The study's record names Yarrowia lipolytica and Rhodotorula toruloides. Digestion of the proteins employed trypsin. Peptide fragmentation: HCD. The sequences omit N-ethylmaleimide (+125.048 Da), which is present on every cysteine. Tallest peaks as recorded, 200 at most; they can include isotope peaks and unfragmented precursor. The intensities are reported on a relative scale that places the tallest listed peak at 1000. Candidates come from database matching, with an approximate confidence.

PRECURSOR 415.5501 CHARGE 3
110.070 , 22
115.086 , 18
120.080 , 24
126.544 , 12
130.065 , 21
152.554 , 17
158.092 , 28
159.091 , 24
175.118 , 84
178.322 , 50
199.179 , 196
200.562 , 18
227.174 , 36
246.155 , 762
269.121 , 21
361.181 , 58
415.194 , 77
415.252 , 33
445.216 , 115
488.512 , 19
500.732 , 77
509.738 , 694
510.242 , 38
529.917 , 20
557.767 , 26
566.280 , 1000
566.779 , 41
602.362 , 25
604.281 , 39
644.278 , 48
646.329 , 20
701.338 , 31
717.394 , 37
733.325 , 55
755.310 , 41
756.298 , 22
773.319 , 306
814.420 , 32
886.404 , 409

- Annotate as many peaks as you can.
  y1-NH3 158.092
immonium W 159.091
y1 175.118
a2 199.179
b2 227.174
y2 246.155
y3 361.181
internal ERE 415.194
y7²⁺ 445.216
y8-H2O²⁺ 500.732
y8²⁺ 509.738
y8²⁺ iso1 510.242
y9-NH3²⁺ 557.767
y9²⁺ 566.280
y9²⁺ iso1 566.779
y5 604.281
y6 733.325

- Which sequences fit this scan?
  * LLEREGWDAR - 0.99

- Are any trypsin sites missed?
  n = 1; after R4.